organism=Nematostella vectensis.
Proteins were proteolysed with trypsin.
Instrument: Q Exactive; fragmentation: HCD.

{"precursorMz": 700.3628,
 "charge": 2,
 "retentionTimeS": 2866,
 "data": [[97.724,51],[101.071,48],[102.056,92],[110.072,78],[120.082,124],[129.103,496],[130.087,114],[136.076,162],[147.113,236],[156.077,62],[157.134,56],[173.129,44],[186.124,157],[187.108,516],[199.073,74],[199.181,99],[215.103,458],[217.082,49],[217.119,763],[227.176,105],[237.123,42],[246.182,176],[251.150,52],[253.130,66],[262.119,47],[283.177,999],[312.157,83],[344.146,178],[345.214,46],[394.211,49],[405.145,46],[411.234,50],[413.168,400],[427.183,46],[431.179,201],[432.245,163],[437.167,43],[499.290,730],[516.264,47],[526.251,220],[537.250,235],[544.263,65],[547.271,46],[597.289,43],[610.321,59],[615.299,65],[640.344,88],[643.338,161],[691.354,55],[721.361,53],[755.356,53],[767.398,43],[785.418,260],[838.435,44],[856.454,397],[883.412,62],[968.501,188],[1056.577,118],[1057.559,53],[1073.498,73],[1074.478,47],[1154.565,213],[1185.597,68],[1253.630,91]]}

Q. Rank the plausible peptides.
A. DVESIAGTQPGKPT [99%]

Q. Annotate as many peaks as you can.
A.
217.119  y2
345.214  y3
499.290  y5
785.418  y8
856.454  y9
1056.577  y11
215.103  b2
344.146  b3
431.179  b4
544.263  b5
615.299  b6
102.056  y1-18
610.321  y6-17
413.168  b4-18
526.251  b5-18
597.289  b6-18
755.356  b8-18
883.412  b9-18
187.108  a2
516.264  a5
691.354  parent-18(2+)
186.124  int(GK)
199.073  int(ES-18)
217.082  int(ES)
283.177  int(PGK)
411.234  int(QPGK)
101.071  Q immonium